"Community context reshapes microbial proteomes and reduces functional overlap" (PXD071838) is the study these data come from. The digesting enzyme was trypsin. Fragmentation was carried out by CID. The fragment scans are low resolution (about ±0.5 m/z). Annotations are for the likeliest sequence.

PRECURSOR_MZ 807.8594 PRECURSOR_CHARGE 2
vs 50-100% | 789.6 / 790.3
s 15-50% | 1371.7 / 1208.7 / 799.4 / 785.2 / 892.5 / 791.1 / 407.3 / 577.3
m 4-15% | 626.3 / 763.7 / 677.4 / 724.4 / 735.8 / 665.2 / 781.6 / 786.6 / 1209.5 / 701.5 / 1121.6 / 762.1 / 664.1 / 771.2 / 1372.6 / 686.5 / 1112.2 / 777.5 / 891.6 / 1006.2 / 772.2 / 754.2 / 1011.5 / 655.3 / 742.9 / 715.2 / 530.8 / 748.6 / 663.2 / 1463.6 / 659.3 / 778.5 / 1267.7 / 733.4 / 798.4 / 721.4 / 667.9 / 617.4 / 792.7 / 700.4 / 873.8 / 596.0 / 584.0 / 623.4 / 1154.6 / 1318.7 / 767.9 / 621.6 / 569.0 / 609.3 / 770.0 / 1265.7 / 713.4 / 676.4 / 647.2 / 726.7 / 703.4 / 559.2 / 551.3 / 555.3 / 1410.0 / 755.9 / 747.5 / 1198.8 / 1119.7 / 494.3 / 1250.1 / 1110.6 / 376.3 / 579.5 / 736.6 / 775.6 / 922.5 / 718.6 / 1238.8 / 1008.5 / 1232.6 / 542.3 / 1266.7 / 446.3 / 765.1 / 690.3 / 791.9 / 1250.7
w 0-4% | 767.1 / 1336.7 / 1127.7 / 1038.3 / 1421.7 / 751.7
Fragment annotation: b3+ = 407.3, b4+ = 494.3, y5+ = 577.3, b5+ = 609.3, y12++ = 686.5, y6+ = 690.3, b6+ = 724.4, y7+ = 777.5, y8+ = 891.6, y10+ = 1121.6, y11+ = 1208.7, y11+ isotope = 1209.5, y12+ = 1371.7, y12+ isotope = 1372.6
Match: NEYSN(deam)DNSLDLTTK
Match confidence: 95%
Modifications: deamidation on N5; Calculated mass: 1613.7057 Da; Precursor mass error: -0.9 ppm; Share of listed intensity explained: 19%; Bond coverage: 8 of 13; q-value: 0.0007; Protein: Small subunit ribosomal protein S1 (SAMN02745229_03722, A0A1M6EGE7)